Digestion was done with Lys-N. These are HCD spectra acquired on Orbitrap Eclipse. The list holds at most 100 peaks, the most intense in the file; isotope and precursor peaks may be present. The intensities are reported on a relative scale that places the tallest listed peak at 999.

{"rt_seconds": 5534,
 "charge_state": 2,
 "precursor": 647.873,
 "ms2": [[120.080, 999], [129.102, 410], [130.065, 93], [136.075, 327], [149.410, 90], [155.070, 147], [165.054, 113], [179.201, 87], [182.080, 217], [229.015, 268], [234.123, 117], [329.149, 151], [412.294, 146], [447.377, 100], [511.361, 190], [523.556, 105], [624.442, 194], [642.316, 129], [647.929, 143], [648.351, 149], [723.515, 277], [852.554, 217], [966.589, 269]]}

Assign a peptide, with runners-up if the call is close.
KAVIVLVENFY (0.99)

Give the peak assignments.
120.080 (immonium F); 136.075 (immonium Y); 723.515 (b7); 966.589 (b9); 182.080 (y1); 852.554 (b8); 624.442 (b6); 511.361 (b5); 329.149 (y2); 412.294 (b4)

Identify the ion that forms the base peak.
The ion at m/z 120.080 is immonium F, corresponding to the immonium ion of phenylalanine.

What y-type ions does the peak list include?
y1 and y2.

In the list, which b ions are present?
b4, b5, b6, b7, b8 and b9.